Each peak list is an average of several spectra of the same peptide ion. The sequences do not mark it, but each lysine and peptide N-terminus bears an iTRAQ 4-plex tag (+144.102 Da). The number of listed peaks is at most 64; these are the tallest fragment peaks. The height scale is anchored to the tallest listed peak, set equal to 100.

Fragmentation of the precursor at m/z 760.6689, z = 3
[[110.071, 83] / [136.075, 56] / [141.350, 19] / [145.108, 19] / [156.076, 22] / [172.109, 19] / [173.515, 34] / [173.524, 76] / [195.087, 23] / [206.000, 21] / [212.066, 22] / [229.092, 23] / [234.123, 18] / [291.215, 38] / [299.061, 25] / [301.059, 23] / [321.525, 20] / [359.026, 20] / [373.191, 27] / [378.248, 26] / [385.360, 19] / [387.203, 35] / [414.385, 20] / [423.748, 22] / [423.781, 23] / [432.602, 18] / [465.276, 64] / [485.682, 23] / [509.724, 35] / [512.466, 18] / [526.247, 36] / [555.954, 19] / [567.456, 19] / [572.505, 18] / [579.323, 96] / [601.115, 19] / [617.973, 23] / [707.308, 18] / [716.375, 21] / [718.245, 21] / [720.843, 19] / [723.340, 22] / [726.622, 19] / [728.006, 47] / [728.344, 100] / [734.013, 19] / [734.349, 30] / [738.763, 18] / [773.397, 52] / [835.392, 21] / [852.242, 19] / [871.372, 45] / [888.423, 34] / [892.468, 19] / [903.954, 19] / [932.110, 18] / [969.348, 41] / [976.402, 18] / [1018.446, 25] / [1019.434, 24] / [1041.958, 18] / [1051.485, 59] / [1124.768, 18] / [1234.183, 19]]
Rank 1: NNS[Phospho]NSNNFIYDGHNSSK
Certainty: moderate
Alternative assignments: NNSNS[Phospho]NNFIYDGHNSSK, very low
Too few site-determining ions to place the modification firmly.
Ion assignments (best match):
[[110.071, 83] "immonium H" / [136.075, 56] "immonium Y" / [141.350, 19] "?" / [145.108, 19] "cleaved tag" / [156.076, 22] "?" / [172.109, 19] "?" / [173.515, 34] "?" / [173.524, 76] "?" / [195.087, 23] "int(GH)" / [206.000, 21] "?" / [212.066, 22] "?" / [229.092, 23] "int(NN)" / [234.123, 18] "?" / [291.215, 38] "y1" / [299.061, 25] "?" / [301.059, 23] "?" / [321.525, 20] "?" / [359.026, 20] "?" / [373.191, 27] "b2" / [378.248, 26] "y2" / [385.360, 19] "?" / [387.203, 35] "y6++" / [414.385, 20] "?" / [423.748, 22] "?" / [423.781, 23] "?" / [432.602, 18] "?" / [465.276, 64] "y3" / [485.682, 23] "?" / [509.724, 35] "?" / [512.466, 18] "?" / [526.247, 36] "y8++" / [555.954, 19] "?" / [567.456, 19] "?" / [572.505, 18] "?" / [579.323, 96] "y4" / [601.115, 19] "?" / [617.973, 23] "?" / [707.308, 18] "?" / [716.375, 21] "y5" / [718.245, 21] "?" / [720.843, 19] "?" / [723.340, 22] "?" / [726.622, 19] "?" / [728.006, 47] "precursor-H3PO4+++" / [728.344, 100] "precursor-H3PO4+++ isotope" / [734.013, 19] "?" / [734.349, 30] "?" / [738.763, 18] "?" / [773.397, 52] "y6" / [835.392, 21] "?" / [852.242, 19] "?" / [871.372, 45] "b7-H3PO4" / [888.423, 34] "y7" / [892.468, 19] "?" / [903.954, 19] "?" / [932.110, 18] "?" / [969.348, 41] "b7" / [976.402, 18] "?" / [1018.446, 25] "b8-H3PO4" / [1019.434, 24] "b8-H3PO4 isotope" / [1041.958, 18] "?" / [1051.485, 59] "y8" / [1124.768, 18] "?" / [1234.183, 19] "?"]

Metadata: Organism(s): Plasmodium falciparum. The experiment used HCD for fragmentation.